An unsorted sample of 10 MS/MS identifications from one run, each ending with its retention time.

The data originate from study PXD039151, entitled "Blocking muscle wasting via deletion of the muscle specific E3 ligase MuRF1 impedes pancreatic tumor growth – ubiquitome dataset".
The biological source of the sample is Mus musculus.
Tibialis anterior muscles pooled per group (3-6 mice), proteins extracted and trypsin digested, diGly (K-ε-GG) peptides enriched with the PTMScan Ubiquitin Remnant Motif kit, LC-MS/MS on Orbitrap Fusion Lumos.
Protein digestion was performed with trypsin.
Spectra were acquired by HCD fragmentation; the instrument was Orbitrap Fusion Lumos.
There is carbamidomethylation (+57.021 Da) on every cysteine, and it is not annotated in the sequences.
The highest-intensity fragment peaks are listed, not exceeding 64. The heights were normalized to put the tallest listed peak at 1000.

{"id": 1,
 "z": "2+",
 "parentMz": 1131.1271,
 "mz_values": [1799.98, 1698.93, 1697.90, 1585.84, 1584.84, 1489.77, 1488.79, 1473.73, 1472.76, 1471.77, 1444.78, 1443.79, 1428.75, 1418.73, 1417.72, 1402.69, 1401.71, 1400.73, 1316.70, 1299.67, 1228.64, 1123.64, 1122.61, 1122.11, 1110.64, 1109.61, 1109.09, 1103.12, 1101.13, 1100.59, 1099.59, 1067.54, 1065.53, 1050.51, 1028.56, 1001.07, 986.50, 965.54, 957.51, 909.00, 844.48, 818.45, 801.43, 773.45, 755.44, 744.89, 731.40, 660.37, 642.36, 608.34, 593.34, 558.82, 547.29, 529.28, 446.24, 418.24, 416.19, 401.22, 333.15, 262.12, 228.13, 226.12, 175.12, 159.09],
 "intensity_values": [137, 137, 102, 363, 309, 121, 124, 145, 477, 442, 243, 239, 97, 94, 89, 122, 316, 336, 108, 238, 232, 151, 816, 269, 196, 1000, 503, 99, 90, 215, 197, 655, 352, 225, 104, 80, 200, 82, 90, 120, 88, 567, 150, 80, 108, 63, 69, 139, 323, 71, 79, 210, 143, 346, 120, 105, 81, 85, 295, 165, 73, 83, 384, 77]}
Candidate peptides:
#1 GGFALTLLATAEAARPQGLFTR: 0.99
Peak labels: 175.12 = y1; 226.12 = internal PQ; 262.12 = b3; 333.15 = b4; 418.24 = a5; 446.24 = b5; 529.28 = b6-H2O; 547.29 = b6; 593.34 = y5; 642.36 = b7-H2O; 660.37 = b7; 744.89 = y14(2+); 755.44 = b8-H2O; 773.45 = b8; 801.43 = y15(2+); 818.45 = y7; 844.48 = b9; 957.51 = y8-NH3; 1028.56 = y9-NH3; 1099.59 = y10-NH3; 1100.59 = y10-NH3 M+1; 1122.11 = prec-H2O(2+); 1122.61 = prec-NH3(2+); 1228.64 = y11-NH3; 1299.67 = y12-NH3; 1316.70 = y12; 1400.73 = y13-NH3; 1443.79 = b15; 1471.77 = y14-NH3; 1488.79 = y14; 1584.84 = y15-NH3; 1585.84 = y15-NH3 M+1; 1697.90 = y16-NH3
Recorded at 76.7 min

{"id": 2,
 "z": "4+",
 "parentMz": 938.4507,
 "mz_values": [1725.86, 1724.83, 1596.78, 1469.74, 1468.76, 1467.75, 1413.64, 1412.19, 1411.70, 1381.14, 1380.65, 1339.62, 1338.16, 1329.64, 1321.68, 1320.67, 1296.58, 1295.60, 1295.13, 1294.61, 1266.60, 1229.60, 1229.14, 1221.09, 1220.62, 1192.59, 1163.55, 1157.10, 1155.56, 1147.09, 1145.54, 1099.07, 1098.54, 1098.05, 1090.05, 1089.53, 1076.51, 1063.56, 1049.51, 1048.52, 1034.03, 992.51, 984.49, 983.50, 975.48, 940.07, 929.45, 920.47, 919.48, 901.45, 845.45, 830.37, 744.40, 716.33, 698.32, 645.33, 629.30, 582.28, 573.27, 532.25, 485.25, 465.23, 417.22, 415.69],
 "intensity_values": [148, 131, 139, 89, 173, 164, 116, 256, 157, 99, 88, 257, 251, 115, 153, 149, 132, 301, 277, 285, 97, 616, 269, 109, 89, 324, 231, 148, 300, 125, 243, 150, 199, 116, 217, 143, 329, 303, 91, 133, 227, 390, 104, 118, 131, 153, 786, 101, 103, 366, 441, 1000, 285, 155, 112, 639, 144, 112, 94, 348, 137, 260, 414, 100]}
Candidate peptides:
#1 RAGAEGSSNVFSMFDQTQIQEFKEAFTVIDQNR: 0.99
Peak labels: 415.69 = b9(2+); 417.22 = y3; 465.23 = b10(2+); 485.25 = b5; 532.25 = y4; 573.27 = b12-H2O(2+); 582.28 = b12(2+); 629.30 = b7; 645.33 = y5; 698.32 = b8-H2O; 716.33 = b8; 744.40 = y6; 830.37 = b9; 845.45 = y7; 901.45 = a10; 919.48 = y15(2+); 929.45 = b10; 975.48 = y8-NH3; 983.50 = y16(2+); 992.51 = y8; 1034.03 = y17(2+); 1048.52 = a11; 1063.56 = y9; 1076.51 = b11; 1089.53 = y28(3+); 1098.05 = y18(2+); 1098.54 = y18(2+) M+1; 1145.54 = b12-H2O; 1155.56 = y19(2+); 1163.55 = b12; 1192.59 = y10; 1266.60 = a13; 1294.61 = b13; 1295.60 = b13 M+1; 1320.67 = y11; 1321.68 = y11 M+1; 1329.64 = y22-NH3(2+); 1338.16 = y22(2+); 1411.70 = y23(2+); 1467.75 = y12; 1468.76 = y12 M+1; 1596.78 = y13; 1724.83 = y14
Recorded at 77.5 min

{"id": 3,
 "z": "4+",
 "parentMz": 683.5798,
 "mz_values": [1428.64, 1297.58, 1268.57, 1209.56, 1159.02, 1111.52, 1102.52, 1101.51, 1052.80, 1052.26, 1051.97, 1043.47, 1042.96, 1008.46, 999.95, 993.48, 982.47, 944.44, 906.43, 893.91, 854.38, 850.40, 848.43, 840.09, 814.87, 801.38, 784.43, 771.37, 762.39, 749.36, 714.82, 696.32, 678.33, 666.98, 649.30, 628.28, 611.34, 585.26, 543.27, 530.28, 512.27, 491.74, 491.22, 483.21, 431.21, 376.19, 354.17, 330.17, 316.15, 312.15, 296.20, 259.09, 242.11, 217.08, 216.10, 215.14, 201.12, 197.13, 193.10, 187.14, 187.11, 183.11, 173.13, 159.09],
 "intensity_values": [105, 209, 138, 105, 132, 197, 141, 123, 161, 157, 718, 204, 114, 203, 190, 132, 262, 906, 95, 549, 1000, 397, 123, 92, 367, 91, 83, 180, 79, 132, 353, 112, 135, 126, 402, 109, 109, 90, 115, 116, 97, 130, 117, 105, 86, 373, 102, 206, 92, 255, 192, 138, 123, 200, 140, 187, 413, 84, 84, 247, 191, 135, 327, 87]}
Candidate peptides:
#1 VTLTDVSQTSASLMWEKPEHDGGSR: 0.99
Peak labels: 159.09 = Imm-W; 173.13 = a2; 183.11 = b2-H2O; 187.11 = internal VS; 187.14 = internal TL-CO; 197.13 = internal TL-H2O; 201.12 = b2; 215.14 = internal TL; 216.10 = internal SQ; 217.08 = internal TD; 296.20 = b3-H2O; 312.15 = internal LTD-H2O; 316.15 = internal TDV; 330.17 = internal LTD; 376.19 = y4; 431.21 = internal LMW; 491.22 = y5; 491.74 = y9(2+); 512.27 = b5-H2O; 530.28 = b5; 611.34 = b6-H2O; 628.28 = y6; 649.30 = y11(2+); 714.82 = y12(2+); 771.37 = y13(2+); 814.87 = y14(2+); 850.40 = y15(2+); 854.38 = y8; 893.91 = y16(2+); 944.44 = y17(2+); 982.47 = y9; 999.95 = y18-NH3(2+); 1008.46 = y18(2+); 1042.96 = y19-H2O(2+); 1043.47 = y19-NH3(2+); 1051.97 = y19(2+); 1101.51 = y20(2+); 1111.52 = y10; 1159.02 = y21(2+); 1209.56 = y22(2+); 1297.58 = y11; 1428.64 = y12
Recorded at 53.1 min

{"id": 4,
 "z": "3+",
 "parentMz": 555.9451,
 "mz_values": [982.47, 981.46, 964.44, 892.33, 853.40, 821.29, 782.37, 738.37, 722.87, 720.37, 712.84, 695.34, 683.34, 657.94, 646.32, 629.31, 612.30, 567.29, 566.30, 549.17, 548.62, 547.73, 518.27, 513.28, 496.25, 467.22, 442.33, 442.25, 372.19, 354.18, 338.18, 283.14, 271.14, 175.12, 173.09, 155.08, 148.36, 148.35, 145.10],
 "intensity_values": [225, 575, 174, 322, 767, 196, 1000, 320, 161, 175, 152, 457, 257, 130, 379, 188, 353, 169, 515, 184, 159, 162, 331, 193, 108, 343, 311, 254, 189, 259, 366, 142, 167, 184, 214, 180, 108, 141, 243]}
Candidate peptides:
#1 ATQAAK[+114.0429]QASEVEYR: 0.99
Peak labels: 145.10 = a2; 155.08 = b2-H2O; 173.09 = b2; 175.12 = y1; 271.14 = internal QAA; 283.14 = b3-H2O; 338.18 = y2; 354.18 = b4-H2O; 372.19 = b4; 467.22 = y3; 513.28 = internal QAAK[+114.0429]; 566.30 = y4; 612.30 = y9(2+); 683.34 = y11(2+); 695.34 = y5; 738.37 = y12-H2O(2+); 782.37 = y6; 853.40 = y7; 964.44 = y8-NH3; 981.46 = y8
Recorded at 22.9 min

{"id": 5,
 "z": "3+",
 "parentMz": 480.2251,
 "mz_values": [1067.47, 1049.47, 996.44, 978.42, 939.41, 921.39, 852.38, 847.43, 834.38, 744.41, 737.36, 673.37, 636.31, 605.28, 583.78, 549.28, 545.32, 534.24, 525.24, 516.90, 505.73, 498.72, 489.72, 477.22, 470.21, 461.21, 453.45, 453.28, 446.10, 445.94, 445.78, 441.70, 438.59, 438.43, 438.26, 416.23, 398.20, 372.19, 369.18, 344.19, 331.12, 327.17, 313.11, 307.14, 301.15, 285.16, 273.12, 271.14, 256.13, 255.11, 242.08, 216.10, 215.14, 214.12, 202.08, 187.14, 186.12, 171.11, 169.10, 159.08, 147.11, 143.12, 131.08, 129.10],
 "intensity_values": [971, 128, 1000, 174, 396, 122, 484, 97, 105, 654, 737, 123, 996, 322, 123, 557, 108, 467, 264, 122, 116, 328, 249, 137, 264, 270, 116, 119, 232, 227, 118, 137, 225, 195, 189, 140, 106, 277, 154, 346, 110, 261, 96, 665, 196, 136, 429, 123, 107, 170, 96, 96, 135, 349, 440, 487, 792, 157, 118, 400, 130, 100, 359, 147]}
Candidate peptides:
#1 ASNVAGSDTSK[+114.0429]CK: 0.99
Peak labels: 129.10 = y1-H2O; 131.08 = a2; 143.12 = internal VA-CO; 147.11 = y1; 159.08 = b2; 171.11 = internal VA; 186.12 = internal NV-CO; 202.08 = internal SN; 214.12 = internal NV; 216.10 = internal AGS; 255.11 = b3-H2O; 273.12 = b3; 285.16 = internal NVA; 301.15 = internal SNV; 307.14 = y2; 331.12 = internal AGSD; 344.19 = a4; 369.18 = y5(2+); 372.19 = b4; 461.21 = y7-H2O(2+); 470.21 = y7(2+); 489.72 = y8-H2O(2+); 498.72 = y8(2+); 525.24 = y9-H2O(2+); 534.24 = y9(2+); 549.28 = y3; 583.78 = y10(2+); 636.31 = y4; 737.36 = y5; 834.38 = y6-H2O; 852.38 = y6; 939.41 = y7; 978.42 = y8-H2O; 996.44 = y8; 1049.47 = y9-H2O; 1067.47 = y9
Recorded at 9.5 min

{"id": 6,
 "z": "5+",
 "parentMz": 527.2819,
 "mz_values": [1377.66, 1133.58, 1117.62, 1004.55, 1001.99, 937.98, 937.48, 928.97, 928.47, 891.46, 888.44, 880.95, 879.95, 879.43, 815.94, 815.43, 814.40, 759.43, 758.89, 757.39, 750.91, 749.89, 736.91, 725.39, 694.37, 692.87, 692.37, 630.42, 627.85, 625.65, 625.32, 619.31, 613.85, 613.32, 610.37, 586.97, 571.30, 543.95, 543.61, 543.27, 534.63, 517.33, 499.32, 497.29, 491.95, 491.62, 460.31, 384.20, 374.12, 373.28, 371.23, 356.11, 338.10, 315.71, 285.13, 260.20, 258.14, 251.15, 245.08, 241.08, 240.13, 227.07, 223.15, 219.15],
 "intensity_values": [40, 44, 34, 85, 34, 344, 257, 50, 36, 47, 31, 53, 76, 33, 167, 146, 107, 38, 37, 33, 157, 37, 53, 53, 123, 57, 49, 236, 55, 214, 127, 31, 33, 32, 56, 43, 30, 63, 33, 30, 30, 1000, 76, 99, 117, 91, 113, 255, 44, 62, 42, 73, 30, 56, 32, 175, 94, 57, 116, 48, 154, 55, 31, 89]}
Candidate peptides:
#1 VFHILDKDKSGFIEEDELGSILK: 0.99
Peak labels: 219.15 = a2; 223.15 = internal HI-CO; 227.07 = internal ED-H2O; 240.13 = internal LGS-H2O; 245.08 = internal ED; 251.15 = internal HI; 258.14 = internal LGS; 260.20 = y2; 285.13 = internal FH; 315.71 = y6(2+); 356.11 = internal EED-H2O; 371.23 = y7-H2O(2+); 373.28 = y3; 374.12 = internal EED; 384.20 = b3; 460.31 = y4; 497.29 = b4; 499.32 = y5-H2O; 517.33 = y5; 543.95 = b14(3+); 586.97 = b15(3+); 610.37 = b5; 625.32 = b16(3+); 625.65 = b16(3+) M+1; 630.42 = y6; 694.37 = b12(2+); 725.39 = b6; 750.91 = b13(2+); 815.43 = b14(2+); 879.95 = b15(2+); 928.47 = b16-H2O(2+); 928.97 = b16-NH3(2+); 937.48 = b16(2+); 937.98 = b16(2+) M+1; 1001.99 = b17(2+)
Recorded at 62.1 min

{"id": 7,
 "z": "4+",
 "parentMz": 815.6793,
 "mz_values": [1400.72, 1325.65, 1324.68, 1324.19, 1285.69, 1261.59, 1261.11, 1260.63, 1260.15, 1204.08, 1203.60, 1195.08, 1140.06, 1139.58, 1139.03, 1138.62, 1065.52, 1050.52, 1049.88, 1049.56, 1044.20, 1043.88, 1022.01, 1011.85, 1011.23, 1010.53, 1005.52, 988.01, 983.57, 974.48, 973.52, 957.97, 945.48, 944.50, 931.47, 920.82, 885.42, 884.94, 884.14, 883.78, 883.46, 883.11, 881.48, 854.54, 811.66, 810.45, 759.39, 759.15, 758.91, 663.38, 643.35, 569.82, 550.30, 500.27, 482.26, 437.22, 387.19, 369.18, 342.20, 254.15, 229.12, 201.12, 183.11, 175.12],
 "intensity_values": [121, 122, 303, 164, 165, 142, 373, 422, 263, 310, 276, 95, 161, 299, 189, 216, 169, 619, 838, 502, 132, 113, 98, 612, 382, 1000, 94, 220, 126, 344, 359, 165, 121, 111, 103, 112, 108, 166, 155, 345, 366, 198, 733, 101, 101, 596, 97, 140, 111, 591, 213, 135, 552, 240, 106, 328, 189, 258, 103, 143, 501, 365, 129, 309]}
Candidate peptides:
#1 IDLSAIKIEFSKEQQEDFKEAFLLFDR: 0.99
Peak labels: 175.12 = y1; 201.12 = a2; 229.12 = b2; 342.20 = b3; 387.19 = internal DLSA; 437.22 = y3; 482.26 = b5-H2O; 500.27 = b5; 550.30 = y4; 569.82 = y9(2+); 643.35 = y10(2+); 663.38 = y5; 810.45 = y6; 854.54 = b8; 881.48 = y7; 883.11 = y21(3+); 884.94 = y14-NH3(2+); 920.82 = y22(3+); 944.50 = y23(3+); 957.97 = y15(2+); 973.52 = y24(3+); 983.57 = b9; 988.01 = b17(2+); 1010.53 = y8; 1022.01 = y16(2+); 1049.56 = y26(3+); 1065.52 = y17(2+); 1138.62 = y9; 1195.08 = y19-NH3(2+); 1203.60 = y19(2+); 1260.15 = y20(2+); 1285.69 = y10; 1324.19 = y21(2+); 1400.72 = y11
Recorded at 77.0 min

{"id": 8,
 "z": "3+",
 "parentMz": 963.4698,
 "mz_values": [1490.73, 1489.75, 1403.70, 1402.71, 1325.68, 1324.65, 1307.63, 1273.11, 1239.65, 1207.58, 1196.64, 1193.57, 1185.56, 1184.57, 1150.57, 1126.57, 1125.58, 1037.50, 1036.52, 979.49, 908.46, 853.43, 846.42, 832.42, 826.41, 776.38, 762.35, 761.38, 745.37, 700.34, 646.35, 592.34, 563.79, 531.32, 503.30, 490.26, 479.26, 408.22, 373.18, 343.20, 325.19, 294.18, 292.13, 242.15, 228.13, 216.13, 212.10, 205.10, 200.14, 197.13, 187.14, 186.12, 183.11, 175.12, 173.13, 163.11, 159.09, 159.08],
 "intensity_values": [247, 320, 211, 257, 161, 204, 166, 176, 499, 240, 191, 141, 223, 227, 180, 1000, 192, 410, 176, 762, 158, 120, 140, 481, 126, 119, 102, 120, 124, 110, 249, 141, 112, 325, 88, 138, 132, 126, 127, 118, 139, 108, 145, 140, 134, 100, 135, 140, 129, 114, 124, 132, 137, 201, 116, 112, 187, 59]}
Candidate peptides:
#1 KFNIEEFEFSQSYLFFWDKVER: 0.99
Peak labels: 159.09 = Imm-W; 175.12 = y1; 200.14 = internal NI-CO; 228.13 = internal NI; 343.20 = internal DKV; 373.18 = b3-NH3; 490.26 = y7(2+); 503.30 = b4; 531.32 = y4; 563.79 = y8(2+); 646.35 = y5; 700.34 = b11(2+); 745.37 = y11(2+); 761.38 = b6; 832.42 = y6; 908.46 = b7; 979.49 = y7; 1037.50 = b8; 1126.57 = y8; 1184.57 = b9; 1193.57 = y18(2+); 1239.65 = y9; 1402.71 = y10; 1489.75 = y11
Recorded at 77.2 min

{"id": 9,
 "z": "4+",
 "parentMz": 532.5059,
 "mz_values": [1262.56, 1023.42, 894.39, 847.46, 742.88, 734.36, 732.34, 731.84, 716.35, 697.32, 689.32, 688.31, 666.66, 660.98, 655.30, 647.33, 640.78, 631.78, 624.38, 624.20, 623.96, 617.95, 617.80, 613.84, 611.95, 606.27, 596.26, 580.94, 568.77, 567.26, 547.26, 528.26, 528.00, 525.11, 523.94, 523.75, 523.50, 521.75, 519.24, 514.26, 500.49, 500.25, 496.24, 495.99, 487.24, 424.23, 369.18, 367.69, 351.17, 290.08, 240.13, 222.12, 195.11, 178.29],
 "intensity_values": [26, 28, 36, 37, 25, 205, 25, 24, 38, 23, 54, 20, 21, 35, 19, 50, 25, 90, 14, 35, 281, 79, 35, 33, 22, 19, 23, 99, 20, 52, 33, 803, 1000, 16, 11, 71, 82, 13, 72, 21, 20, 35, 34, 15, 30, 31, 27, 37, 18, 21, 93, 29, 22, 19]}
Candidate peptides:
#1 EKETARFECEISKENEK: 0.99
Peak labels: 240.13 = b2-H2O; 290.08 = internal EC; 367.69 = y6(2+); 369.18 = b3-H2O; 424.23 = y7(2+); 487.24 = b8-H2O(2+); 496.24 = b8(2+); 500.25 = y16(4+); 500.49 = y16(4+) M+1; 519.24 = y4; 528.00 = prec-H2O(4+); 528.26 = prec-NH3(4+); 547.26 = y13(3+); 567.26 = b9-H2O(2+); 568.77 = y9(2+); 580.94 = y14(3+); 617.95 = b15(3+); 623.96 = y15(3+); 631.78 = b10-H2O(2+); 640.78 = b10(2+); 647.33 = y5; 660.98 = b16(3+); 666.66 = y16(3+); 688.31 = b11-H2O(2+); 697.32 = b11(2+); 716.35 = y6-H2O; 731.84 = b12-H2O(2+); 732.34 = b12-NH3(2+); 734.36 = y6; 847.46 = y7; 1262.56 = b10-H2O
Recorded at 26.7 min

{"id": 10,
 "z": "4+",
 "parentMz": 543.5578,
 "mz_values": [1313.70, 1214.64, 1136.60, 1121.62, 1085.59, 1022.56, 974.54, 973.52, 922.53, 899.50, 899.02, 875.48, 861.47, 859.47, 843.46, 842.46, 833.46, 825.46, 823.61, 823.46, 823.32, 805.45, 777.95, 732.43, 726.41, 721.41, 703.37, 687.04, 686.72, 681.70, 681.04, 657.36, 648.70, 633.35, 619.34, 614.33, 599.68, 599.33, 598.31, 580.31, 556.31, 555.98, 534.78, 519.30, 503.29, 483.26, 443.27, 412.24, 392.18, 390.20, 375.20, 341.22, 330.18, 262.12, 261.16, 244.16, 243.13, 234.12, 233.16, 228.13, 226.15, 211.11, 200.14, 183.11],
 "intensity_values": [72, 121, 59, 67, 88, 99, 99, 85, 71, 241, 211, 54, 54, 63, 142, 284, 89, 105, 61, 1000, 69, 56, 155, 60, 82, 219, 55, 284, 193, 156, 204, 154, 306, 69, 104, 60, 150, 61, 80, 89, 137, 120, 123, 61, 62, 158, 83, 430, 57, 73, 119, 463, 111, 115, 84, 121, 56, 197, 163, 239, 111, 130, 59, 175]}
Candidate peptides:
#1 LNFLEIKVEYVPKQEPPK: 0.99
Peak labels: 200.14 = a2; 211.11 = b2-NH3; 226.15 = y2-H2O; 228.13 = b2; 233.16 = internal FL-CO; 234.12 = internal NF-CO; 243.13 = internal LE; 244.16 = y2; 261.16 = internal FL; 262.12 = internal NF; 341.22 = y3; 375.20 = b3; 390.20 = internal FLE; 392.18 = internal VEY; 412.24 = y7(2+); 483.26 = internal PKQE; 534.78 = y9-NH3(2+); 580.31 = y5-H2O; 598.31 = y5; 599.33 = b5-H2O; 599.68 = y15(3+); 648.70 = y16(3+); 657.36 = y11(2+); 686.72 = y17(3+); 721.41 = y12(2+); 726.41 = y6; 777.95 = y13(2+); 805.45 = y7-H2O; 823.46 = y7; 833.46 = y14-H2O(2+); 842.46 = y14(2+); 899.02 = y15(2+); 922.53 = y8; 1085.59 = y9; 1214.64 = y10; 1313.70 = y11
Recorded at 57.3 min